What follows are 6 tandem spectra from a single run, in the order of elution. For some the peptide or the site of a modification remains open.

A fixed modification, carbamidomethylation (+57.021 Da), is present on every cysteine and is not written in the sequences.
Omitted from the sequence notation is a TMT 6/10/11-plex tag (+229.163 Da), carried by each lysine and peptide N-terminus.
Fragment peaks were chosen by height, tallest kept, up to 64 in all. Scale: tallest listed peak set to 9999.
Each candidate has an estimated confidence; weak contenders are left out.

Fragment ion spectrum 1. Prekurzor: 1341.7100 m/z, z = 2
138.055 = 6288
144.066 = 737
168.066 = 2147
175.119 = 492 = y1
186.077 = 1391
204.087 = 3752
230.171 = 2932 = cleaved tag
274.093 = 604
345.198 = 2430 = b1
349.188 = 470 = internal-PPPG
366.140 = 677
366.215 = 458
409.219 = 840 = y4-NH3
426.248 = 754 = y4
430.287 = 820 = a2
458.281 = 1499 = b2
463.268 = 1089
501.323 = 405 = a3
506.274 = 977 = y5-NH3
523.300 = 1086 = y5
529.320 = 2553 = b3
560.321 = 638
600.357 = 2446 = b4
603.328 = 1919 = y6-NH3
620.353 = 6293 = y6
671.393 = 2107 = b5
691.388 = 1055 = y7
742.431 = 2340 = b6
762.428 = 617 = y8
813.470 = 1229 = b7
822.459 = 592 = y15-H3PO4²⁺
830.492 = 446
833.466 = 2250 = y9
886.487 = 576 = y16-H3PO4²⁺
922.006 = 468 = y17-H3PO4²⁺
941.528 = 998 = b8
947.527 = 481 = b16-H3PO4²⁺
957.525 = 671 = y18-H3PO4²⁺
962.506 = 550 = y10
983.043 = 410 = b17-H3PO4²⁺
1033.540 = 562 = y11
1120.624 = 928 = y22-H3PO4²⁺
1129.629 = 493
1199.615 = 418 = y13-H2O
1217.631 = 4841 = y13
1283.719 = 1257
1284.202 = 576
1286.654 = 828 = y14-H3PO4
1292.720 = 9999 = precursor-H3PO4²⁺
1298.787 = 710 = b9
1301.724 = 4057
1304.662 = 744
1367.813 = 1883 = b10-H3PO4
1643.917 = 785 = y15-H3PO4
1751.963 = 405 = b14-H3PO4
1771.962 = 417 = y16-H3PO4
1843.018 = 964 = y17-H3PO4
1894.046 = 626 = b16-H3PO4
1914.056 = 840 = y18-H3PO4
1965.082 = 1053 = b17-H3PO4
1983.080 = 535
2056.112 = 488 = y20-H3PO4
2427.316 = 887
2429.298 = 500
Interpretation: DLAAAAAQKS[+79.9663]PSAEAAAPPPGPR - very high

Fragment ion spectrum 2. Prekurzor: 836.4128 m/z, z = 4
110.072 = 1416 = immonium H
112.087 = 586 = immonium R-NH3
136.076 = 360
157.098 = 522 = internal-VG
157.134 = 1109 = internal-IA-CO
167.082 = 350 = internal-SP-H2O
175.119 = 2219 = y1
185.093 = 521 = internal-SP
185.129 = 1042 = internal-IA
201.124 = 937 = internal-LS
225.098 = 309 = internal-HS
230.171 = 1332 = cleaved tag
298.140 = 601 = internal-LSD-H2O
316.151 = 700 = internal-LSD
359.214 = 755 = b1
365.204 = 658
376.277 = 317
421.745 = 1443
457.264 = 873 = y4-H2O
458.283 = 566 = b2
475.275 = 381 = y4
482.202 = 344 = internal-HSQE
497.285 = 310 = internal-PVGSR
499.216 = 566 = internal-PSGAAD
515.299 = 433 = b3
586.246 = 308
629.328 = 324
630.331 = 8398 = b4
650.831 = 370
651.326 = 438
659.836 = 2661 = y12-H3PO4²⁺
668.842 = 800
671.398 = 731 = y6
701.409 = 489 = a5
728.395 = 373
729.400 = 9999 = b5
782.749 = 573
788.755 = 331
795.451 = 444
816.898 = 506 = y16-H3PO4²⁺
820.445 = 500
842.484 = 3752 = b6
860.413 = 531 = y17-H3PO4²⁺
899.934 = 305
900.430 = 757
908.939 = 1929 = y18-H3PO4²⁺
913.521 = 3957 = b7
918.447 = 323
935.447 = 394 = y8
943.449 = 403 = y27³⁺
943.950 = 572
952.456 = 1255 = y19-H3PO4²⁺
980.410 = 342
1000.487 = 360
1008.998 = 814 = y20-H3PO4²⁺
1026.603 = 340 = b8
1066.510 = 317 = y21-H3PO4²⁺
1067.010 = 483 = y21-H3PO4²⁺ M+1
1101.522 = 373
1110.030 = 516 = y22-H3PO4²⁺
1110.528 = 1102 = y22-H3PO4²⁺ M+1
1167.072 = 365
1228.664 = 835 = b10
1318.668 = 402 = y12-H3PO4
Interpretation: EVGDVIALSDISPSGAADHSQEPS[+79.9663]PVGSRR - high

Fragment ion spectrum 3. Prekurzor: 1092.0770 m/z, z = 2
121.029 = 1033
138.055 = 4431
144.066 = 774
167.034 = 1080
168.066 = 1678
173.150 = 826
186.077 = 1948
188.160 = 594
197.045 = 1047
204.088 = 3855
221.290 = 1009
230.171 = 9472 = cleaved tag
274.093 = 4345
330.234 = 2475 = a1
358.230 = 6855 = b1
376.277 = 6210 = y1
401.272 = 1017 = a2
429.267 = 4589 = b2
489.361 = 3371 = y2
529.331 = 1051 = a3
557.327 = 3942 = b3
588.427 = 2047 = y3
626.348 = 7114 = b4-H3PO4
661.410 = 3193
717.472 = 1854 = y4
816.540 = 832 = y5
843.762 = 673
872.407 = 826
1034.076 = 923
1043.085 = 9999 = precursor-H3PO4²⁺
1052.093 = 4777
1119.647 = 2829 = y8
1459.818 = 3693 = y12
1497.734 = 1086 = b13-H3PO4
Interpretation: QAQS[+79.9663]PSGVSSEVEVLK - very high

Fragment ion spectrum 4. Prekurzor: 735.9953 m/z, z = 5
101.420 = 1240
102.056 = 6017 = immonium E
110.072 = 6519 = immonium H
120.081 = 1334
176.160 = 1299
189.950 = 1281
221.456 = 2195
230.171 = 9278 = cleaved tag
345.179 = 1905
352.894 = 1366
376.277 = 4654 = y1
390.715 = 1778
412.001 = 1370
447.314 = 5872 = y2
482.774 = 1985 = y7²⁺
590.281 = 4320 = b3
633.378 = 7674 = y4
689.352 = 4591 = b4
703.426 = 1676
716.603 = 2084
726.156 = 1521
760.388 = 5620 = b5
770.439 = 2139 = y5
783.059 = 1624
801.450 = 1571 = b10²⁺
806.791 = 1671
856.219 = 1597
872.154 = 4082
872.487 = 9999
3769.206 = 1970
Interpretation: ACEVALEEIKVETEKQS[+79.9663]PPHGEAK - moderate / ACEVALEEIKVET[+79.9663]EKQSPPHGEAK - very low
The doubt is over which residue is modified.

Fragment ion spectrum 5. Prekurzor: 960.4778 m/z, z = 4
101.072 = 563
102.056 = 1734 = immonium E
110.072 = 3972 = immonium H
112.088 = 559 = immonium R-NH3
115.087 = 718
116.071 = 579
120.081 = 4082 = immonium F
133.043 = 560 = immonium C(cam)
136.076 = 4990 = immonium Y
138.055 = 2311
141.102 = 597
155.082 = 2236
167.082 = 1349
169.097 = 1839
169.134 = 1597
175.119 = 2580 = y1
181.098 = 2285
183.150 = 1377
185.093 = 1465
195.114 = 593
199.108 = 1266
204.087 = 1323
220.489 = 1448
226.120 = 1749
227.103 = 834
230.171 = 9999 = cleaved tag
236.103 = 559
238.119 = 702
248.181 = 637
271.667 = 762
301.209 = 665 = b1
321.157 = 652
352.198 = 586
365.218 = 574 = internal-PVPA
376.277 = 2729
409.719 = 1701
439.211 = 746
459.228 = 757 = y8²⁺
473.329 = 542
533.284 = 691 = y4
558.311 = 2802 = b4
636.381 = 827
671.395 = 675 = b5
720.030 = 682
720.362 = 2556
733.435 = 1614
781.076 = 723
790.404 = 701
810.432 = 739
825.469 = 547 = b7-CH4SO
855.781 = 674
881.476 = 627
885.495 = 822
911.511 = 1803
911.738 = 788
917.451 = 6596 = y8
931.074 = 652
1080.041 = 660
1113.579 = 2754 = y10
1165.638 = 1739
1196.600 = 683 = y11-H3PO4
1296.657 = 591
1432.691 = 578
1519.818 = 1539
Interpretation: AAADLM[+15.9949]AYCEAHAKEDPLLT[+79.9663]PVPASENPFR - moderate / AAADLM[+15.9949]AY[+79.9663]CEAHAKEDPLLTPVPASENPFR - very low
The doubt is over which residue is modified.

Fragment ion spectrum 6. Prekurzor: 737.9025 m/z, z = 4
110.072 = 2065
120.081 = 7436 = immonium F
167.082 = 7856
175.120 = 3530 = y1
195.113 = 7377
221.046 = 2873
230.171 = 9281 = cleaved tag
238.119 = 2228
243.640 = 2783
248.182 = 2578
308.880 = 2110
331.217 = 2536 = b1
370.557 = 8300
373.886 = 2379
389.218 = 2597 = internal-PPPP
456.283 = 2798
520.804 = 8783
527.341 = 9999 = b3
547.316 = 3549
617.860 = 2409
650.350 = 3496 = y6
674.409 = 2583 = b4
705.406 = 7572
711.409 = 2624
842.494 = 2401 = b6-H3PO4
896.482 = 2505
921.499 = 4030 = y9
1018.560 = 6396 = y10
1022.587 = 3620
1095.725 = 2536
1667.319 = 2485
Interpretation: TPVFVS[+79.9663]PTPPPPPPPLPSALSTSSLR - high / TPVFVSPT[+79.9663]PPPPPPPLPSALSTSSLR - very low
The doubt is over which residue is modified.

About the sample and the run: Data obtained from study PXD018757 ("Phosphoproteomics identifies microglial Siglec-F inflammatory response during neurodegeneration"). Sample from Mus musculus. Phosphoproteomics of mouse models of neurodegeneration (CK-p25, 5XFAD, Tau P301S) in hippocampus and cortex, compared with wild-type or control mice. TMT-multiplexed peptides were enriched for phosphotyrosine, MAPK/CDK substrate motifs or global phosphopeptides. Experimental condition: method: TMT labelled, phosphopeptide enrichment, LC-MS/MS. The protein sample was treated with trypsin for digestion. Fragmented using HCD.